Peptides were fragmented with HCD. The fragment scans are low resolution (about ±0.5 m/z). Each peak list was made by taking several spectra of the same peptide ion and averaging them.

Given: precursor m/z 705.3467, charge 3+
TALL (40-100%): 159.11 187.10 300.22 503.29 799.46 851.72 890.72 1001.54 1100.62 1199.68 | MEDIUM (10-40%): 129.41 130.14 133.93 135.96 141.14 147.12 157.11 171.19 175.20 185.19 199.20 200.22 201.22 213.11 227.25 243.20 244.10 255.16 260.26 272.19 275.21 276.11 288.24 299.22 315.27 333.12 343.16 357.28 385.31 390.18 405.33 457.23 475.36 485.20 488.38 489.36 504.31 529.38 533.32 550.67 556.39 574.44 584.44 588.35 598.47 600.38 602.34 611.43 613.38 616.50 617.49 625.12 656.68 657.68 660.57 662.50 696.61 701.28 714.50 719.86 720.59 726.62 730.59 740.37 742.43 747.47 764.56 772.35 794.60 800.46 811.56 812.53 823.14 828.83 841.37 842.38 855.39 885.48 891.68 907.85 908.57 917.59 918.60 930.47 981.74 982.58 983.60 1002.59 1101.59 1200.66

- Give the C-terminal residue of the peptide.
  K, that is, lysine.

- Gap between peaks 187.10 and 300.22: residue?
  Observed 113.12, residue mass 113.08, matched to leucine or isoleucine (L/I).

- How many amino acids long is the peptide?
  Peptide length = 20 residues.

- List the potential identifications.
  #1 GELLGGC[Carbamidomethyl]DIVVAMHESGELK, 0.99

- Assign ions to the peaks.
  130.14 y1-NH3, 147.12 y1, 159.11 a2, 187.10 b2, 243.20 y2-NH3, 260.26 y2, 272.19 a3, 300.22 b3, 385.31 a4, 533.32 y5, 600.38 y11²⁺, 662.50 y6, 714.50 y13²⁺, 794.60 y14²⁺, 799.46 y7, 800.46 y7+i, 823.14 y15²⁺, 851.72 y16²⁺, 930.47 y8, 1001.54 y9, 1002.59 y9+i, 1100.62 y10, 1101.59 y10+i, 1199.68 y11, 1200.66 y11+i

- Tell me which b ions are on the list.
  b2 and b3.

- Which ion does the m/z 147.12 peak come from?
  Assignment for m/z 147.12: y1, i.e. the last residue (K), charge 1+.

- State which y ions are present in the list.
  y1, y2, y5, y6, y7, y8, y9, y10, y11, y13, y14, y15 and y16.